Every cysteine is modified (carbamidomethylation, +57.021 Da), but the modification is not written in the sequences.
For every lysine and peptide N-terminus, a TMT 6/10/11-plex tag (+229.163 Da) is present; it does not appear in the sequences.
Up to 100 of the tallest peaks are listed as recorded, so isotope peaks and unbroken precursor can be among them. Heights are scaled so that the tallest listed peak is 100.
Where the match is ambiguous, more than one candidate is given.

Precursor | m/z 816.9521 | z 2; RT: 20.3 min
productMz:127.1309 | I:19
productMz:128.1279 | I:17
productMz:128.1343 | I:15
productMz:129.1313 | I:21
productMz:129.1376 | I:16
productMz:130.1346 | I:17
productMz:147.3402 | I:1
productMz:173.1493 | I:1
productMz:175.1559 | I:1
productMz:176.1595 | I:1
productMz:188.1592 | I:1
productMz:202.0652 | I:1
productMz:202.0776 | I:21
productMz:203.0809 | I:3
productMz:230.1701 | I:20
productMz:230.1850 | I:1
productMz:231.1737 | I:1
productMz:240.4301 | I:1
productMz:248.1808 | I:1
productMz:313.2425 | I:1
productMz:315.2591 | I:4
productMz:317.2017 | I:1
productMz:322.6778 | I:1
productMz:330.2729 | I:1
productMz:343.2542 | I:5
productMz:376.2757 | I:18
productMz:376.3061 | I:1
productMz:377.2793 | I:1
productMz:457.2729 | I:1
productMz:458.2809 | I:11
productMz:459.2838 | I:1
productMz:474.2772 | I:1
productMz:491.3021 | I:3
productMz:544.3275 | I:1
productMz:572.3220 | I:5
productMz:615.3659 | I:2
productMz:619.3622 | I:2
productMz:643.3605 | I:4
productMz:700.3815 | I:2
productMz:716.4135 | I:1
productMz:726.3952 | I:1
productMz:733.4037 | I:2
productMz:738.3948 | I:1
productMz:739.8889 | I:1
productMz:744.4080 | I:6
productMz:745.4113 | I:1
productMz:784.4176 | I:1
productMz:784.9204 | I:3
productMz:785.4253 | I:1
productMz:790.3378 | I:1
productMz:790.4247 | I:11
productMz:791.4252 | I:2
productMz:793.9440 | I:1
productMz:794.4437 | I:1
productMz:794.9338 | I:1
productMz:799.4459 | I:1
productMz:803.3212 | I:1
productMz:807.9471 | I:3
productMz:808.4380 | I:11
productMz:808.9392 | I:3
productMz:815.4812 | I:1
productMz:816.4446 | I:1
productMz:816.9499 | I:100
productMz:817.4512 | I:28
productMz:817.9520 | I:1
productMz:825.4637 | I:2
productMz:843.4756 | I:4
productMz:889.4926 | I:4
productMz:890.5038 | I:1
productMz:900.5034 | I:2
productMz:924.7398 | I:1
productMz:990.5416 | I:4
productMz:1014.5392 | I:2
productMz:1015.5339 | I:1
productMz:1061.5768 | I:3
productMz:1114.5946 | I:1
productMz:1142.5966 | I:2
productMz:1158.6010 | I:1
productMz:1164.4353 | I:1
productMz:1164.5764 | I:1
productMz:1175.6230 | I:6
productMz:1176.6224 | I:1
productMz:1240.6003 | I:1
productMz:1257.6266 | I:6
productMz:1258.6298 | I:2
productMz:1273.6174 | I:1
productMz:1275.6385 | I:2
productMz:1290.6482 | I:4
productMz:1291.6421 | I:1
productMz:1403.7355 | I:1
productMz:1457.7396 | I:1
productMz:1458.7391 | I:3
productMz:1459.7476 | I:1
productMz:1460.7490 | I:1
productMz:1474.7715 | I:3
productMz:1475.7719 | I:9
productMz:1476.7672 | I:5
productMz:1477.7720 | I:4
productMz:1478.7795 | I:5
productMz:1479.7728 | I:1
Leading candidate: IDNATVGNQDK
Conf.: 0.99
PTMs: only the fixed ones; Theoretical neutral mass: 1631.8884 Da; Error: +0.7 ppm; Matched intensity: 82%; Bond coverage: 10 of 10; Observed mass: 1631.890 Da; Residues the ladder does not order: none
Identified fragments: 127.1309 (reporter ion), 128.1279 (reporter ion), 128.1343 (reporter ion), 129.1313 (reporter ion), 129.1376 (reporter ion), 130.1346 (reporter ion), 230.1701 (cleaved tag), 231.1737 (cleaved tag 13C), 315.2591 (a(1)), 343.2542 (b(1)), 376.2757 (y(1)), 377.2793 (y(1) 13C), 458.2809 (b(2)), 459.2838 (b(2) 13C), 474.2772 (y(2)-NH3), 491.3021 (y(2)), 544.3275 (a(3)), 572.3220 (b(3)), 615.3659 (a(4)), 619.3622 (y(3)), 643.3605 (b(4)), 716.4135 (a(5)), 726.3952 (b(5)-H2O), 733.4037 (y(4)), 744.4080 (b(5)), 745.4113 (b(5) 13C), 790.4247 (y(5)), 791.4252 (y(5) 13C), 807.9471 (precursor-H2O 2+), 808.4380 (precursor-NH3 2+), 808.9392 (precursor-NH3 2+ 13C), 815.4812 (a(6)), 816.9499 (precursor 2+), 817.4512 (precursor 2+ 13C), 817.9520 (precursor 2+ 13C2), 825.4637 (b(6)-H2O), 843.4756 (b(6)), 889.4926 (y(6)), 890.5038 (y(6) 13C), 900.5034 (b(7)), 990.5416 (y(7)), 1014.5392 (b(8)), 1015.5339 (b(8) 13C), 1061.5768 (y(8)), 1142.5966 (b(9)), 1158.6010 (y(9)-NH3), 1175.6230 (y(9)), 1176.6224 (y(9) 13C), 1240.6003 (b(10)-NH3), 1257.6266 (b(10)), 1258.6298 (b(10) 13C), 1273.6174 (y(10)-NH3), 1290.6482 (y(10)), 1291.6421 (y(10) 13C)

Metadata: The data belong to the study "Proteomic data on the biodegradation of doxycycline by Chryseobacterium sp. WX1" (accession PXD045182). This one is from Chryseobacterium sp. P567. Conditions of this sample: strain: WX1; material: cells; time: 24 h; medium: doxycycline degradation medium. The protease here was trypsin. The fragmentation method was HCD, and the measurements were made on Orbitrap Exploris 480.